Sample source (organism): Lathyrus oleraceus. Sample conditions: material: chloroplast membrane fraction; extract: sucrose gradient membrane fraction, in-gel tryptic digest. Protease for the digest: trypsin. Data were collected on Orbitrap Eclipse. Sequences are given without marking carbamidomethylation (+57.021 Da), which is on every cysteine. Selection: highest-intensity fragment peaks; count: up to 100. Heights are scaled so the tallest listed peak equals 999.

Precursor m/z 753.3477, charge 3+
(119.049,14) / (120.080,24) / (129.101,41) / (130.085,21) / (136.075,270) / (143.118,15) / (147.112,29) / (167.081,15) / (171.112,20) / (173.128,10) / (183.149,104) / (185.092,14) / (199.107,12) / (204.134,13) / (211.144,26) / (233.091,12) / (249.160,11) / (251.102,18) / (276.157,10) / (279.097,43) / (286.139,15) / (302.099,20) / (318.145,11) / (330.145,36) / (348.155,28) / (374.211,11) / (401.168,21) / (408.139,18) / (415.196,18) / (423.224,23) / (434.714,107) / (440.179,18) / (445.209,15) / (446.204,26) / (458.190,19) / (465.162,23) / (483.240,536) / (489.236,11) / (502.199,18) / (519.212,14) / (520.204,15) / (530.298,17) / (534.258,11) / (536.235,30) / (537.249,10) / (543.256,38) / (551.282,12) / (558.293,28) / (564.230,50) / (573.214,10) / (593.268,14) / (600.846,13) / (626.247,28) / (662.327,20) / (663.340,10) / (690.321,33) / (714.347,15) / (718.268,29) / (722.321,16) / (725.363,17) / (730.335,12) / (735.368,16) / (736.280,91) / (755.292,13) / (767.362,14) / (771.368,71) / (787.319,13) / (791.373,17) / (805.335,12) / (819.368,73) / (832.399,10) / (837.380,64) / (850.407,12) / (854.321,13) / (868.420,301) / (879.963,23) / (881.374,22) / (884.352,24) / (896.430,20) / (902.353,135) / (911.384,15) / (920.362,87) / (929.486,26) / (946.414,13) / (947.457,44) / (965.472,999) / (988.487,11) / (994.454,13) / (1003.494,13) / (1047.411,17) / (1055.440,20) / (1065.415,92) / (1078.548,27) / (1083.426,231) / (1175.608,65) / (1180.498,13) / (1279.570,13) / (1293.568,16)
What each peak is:
y1: 147.112
y2: 276.157
y3: 423.224
y4: 551.282
y5: 714.347
y6: 771.368
y7: 868.420
y7 2+: 434.714
y8: 965.472
y8 2+: 483.240
y9: 1078.548
y10: 1175.608
b2: 279.097
b3: 408.139
b4: 465.162
b5: 564.230
b7: 736.280
b9: 920.362
b10: 1083.426
b12: 1293.568
y1-H2O: 129.101
y1-NH3: 130.085
y4-NH3: 534.258
y7-H2O: 850.407
y8-H2O: 947.457
b7-H2O: 718.268
b9-H2O: 902.353
b10-H2O: 1065.415
a2: 251.102
a5: 536.235
int. PS-H2O: 167.081
int. PI-CO: 183.149
int. PS: 185.092
int. PI: 211.144
int. EGV: 286.139
int. DEG: 302.099
int. PGY: 318.145
int. PSY-H2O: 330.145
int. PSY: 348.155
int. DEGV: 401.168
int. PPGY: 415.196
int. PSYP: 445.209
int. PGYQ: 446.204
int. PPGYQ: 543.256
int. PSYPI: 558.293
int. PGYQF: 593.268
int. PPGYQF: 690.321
immonium F: 120.080
immonium Y: 136.075
Sequence: YDEGVGDPSYPIPPGYQFEK
Probability: 99%
Could also be: none close
Modifications: none
Error: -0.1 ppm
Explained intensity: 82%
Bonds covered: 16 of 19
Residues the ladder does not order: Y1-D2, G6-D7, P8-S9